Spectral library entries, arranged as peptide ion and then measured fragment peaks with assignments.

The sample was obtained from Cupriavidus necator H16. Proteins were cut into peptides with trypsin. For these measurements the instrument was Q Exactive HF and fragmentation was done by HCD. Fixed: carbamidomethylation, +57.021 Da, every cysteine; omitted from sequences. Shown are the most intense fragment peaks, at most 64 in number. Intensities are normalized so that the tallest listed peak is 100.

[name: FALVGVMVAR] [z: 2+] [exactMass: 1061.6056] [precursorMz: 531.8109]
       MZ Rel. Int. annotation
   74.061         4
   84.045         6
   84.081         4
   86.097       100 immonium L/I
   87.056         2
   88.040         2
  102.055         7
  104.053         3 immonium M
  110.072        11
  115.087         2
  120.081        48 immonium F
  129.102         8 internal VG-CO
  130.087         2
  133.061         3
  136.076        10
  143.082         4
  143.118         3 internal VA-CO
  147.113         4
  155.082         2
  157.097         5 internal VG
  157.134         6 internal AL-CO
  159.092         3
  169.134         3
  171.113         3 internal VA
  171.150         3
  173.129         3
  175.119        13       y1+
  183.149         3
  185.092         4
  185.129         5 internal AL
  185.165        15 internal LV-CO
  187.144         2
  191.118        20       a2+
  197.129         3
  199.181         4
  201.124         4
  211.144         3
  213.160         6 internal LV
  214.119         4
  215.140         3
  219.113        45       b2+
  227.175         2
  229.118         2
  233.165         2
  244.166         3
  246.156         3       y2+
  287.175         5
  288.137         2 internal GVM
  298.176         5
  318.145         2
  332.197        21       b3+
  345.224         2       y3+
  403.270         3
  476.265         8       y4+
  503.265         2
  575.333         5       y5+
  579.324         3
  632.355        61       y6+
  634.350         4
  650.362         6
  731.424        31       y7+
  763.447         5
  844.509        14       y8+
  915.545         4       y9+
END
Confidence in the match: high